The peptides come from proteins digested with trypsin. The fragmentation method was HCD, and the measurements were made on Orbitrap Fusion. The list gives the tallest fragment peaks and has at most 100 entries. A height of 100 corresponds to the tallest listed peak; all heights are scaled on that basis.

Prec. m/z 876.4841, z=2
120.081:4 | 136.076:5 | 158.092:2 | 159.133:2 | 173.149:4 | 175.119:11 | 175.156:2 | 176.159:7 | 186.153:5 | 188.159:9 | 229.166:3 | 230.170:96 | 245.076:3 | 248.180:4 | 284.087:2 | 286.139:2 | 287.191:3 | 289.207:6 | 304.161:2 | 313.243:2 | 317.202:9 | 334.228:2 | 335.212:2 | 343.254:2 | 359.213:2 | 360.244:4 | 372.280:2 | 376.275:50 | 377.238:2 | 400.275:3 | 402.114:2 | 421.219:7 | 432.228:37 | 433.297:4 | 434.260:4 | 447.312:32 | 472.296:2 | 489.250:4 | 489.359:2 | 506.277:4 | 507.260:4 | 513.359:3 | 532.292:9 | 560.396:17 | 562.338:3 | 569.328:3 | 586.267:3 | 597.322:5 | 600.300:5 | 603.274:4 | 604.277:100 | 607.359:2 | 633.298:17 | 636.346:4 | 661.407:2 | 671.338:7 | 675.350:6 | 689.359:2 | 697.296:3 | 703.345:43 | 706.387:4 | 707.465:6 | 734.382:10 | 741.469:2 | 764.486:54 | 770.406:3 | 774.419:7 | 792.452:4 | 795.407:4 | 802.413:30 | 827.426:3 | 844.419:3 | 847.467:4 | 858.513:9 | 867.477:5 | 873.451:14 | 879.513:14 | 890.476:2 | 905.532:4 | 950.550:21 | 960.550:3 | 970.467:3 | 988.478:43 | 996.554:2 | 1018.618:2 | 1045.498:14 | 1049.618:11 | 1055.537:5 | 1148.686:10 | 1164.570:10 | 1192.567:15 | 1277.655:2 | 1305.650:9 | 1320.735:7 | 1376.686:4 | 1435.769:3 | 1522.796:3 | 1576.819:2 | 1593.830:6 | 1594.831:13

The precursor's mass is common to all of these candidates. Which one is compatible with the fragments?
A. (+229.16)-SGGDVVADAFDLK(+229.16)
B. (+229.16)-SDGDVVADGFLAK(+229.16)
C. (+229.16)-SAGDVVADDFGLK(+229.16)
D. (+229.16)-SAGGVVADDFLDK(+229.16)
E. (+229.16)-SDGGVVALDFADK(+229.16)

B, (+229.16)-SDGDVVADGFLAK(+229.16). How many b and y ions match? 5 for A, 23 for B, 5 for C, 4 for D and 8 for E.

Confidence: firm
Interpreted peaks:
120.081	Imm-F
230.170	whole tag
286.139	int VAD
289.207	a1
317.202	b1
376.275	y1
432.228	b2
447.312	y2
489.250	b3
560.396	y3
586.267	b4-H2O
604.277	b4
675.350	a5
703.345	b5
707.465	y4
764.486	y5
774.419	a6
802.413	b6
867.477	parent-H2O++
873.451	b7
879.513	y6
950.550	y7
970.467	b8-H2O
988.478	b8
1045.498	b9
1049.618	y8
1148.686	y9
1164.570	a10
1192.567	b10
1277.655	a11
1305.650	b11
1320.735	y11
1376.686	b12
1435.769	y12